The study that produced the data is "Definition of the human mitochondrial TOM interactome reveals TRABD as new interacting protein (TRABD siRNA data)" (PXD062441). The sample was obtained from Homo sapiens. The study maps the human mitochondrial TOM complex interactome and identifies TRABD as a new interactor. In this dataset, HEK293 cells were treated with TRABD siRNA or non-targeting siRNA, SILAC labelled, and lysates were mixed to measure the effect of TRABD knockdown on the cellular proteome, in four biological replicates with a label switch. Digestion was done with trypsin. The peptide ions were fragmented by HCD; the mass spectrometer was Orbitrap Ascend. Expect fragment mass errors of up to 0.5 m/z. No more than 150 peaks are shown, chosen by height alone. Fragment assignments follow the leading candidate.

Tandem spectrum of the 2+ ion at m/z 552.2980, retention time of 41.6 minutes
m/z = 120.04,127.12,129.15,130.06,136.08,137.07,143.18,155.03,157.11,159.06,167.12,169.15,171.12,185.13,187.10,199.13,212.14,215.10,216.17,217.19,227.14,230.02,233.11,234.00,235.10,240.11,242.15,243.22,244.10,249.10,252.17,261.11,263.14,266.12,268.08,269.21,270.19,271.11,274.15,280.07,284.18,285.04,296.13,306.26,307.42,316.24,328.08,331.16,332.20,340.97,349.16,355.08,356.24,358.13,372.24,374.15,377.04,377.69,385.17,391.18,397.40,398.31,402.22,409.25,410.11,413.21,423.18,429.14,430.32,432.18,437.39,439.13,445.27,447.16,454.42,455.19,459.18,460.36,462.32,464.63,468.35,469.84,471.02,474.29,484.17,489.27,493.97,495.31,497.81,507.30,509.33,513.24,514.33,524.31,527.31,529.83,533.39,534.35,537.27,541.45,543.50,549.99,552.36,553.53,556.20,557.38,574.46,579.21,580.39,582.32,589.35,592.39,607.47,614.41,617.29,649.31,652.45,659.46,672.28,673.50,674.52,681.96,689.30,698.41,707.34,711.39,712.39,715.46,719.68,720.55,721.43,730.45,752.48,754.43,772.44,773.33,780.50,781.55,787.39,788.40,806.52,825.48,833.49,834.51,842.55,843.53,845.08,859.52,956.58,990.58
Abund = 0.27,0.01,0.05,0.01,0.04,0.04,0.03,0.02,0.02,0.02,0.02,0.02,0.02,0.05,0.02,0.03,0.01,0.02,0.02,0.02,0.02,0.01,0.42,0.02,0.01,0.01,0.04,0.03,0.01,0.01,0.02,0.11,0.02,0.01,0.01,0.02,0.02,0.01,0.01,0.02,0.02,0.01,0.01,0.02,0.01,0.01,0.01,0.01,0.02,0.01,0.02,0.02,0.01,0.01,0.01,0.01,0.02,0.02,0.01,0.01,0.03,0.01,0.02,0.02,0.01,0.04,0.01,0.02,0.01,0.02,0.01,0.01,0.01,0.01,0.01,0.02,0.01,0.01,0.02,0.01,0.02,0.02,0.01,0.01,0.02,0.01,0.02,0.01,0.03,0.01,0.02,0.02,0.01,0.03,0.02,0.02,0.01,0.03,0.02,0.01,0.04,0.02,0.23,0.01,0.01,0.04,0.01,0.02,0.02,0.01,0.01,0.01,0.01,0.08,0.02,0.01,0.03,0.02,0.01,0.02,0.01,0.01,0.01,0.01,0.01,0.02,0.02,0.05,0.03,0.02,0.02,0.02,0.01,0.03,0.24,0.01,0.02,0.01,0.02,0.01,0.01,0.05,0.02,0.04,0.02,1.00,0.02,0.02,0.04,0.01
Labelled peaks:
| m/z | ion |
|---|---|
| 185.13 | y1 |
| 233.11 | a2 |
| 261.11 | b2 |
| 332.20 | b3 |
| 397.40 | y3 |
| 543.50 | precursor-H2O++ |
| 557.38 | y4 |
| 614.41 | y5 |
| 715.46 | y6 |
| 754.43 | y7-H2O |
| 772.44 | y7 |
| 773.33 | y7 isotope |
| 825.48 | y8-H2O |
| 843.53 | y8 |
| 956.58 | y9 |
Suggested sequence: FIAGTGC[+57.0215]LVR[+10.0083]
Est. probability: 0.99
Alternatives: n/a
PTMs: carbamidomethylation on C7 and a heavy SILAC label on R10
Formula: C42[13C]6H80N10[15N]4O13S
Calculated monoisotopic mass: 1102.5833 Da
Explained intensity: 43%
Bonds covered: 8 of 9
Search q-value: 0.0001
Species: Homo sapiens
Measured neutral mass: 1102.581 Da
Stretches of unproven order: L8-V9